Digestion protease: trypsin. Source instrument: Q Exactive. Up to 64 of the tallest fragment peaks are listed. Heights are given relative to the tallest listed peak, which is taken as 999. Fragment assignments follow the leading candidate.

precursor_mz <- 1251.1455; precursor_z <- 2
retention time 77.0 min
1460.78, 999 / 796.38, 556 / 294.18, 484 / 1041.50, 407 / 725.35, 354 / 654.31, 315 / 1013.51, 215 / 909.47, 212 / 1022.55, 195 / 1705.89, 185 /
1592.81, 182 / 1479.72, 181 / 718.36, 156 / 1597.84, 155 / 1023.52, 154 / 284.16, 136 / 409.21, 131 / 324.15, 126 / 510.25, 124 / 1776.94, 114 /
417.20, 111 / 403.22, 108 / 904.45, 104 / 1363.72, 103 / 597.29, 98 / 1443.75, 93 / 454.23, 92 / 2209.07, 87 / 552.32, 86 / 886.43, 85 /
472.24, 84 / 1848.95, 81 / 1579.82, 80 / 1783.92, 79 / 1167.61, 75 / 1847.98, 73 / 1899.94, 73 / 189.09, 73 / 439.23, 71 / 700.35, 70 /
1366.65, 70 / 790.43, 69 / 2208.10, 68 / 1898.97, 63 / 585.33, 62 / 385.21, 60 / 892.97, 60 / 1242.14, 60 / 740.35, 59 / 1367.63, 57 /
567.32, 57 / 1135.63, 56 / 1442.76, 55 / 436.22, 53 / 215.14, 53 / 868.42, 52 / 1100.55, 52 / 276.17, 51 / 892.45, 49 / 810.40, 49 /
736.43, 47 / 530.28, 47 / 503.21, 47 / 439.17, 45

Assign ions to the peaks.
ion	m/z
b2+	189.09
int. TI	215.14
y2-H2O+	276.17
b3-H2O+	284.16
y2+	294.18
int. WH	324.15
b4-H2O+	385.21
b4+	403.22
y3+	409.21
int. TSLD	417.20
int. DWH	439.17
int. PNNI	439.23
b5-H2O+	472.24
y4+	510.25
b6-H2O+	585.33
y5+	597.29
y6+	654.31
b7-H2O+	700.35
b7+	718.36
y7+	725.35
y8+	796.38
b8-H2O+	886.43
y16++	892.45
b8+	904.45
y9+	909.47
a9+	1013.51
y10+	1022.55
b9+	1041.50
y20++	1100.55
y11+	1135.63
precursor-H2O++	1242.14
y13+	1363.72
b12+	1366.65
y14-H2O+	1442.76
y14-NH3+	1443.75
y14+	1460.78
b13+	1479.72
y15-H2O+	1579.82
b14+	1592.81
y15+	1597.84
b15+	1705.89
b16+	1776.94
y16+	1783.92
b17+	1847.98
y17+	1898.97
b21+	2208.10

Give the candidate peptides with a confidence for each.
STITSLDWHPNNILIAAGSTDFK (90%)

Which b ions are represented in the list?
b2, b4, b7, b8, b9, b12, b13, b14, b15, b16, b17 and b21.

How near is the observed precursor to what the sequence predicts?
Calc. m/z 1251.1372, error +6.7 ppm.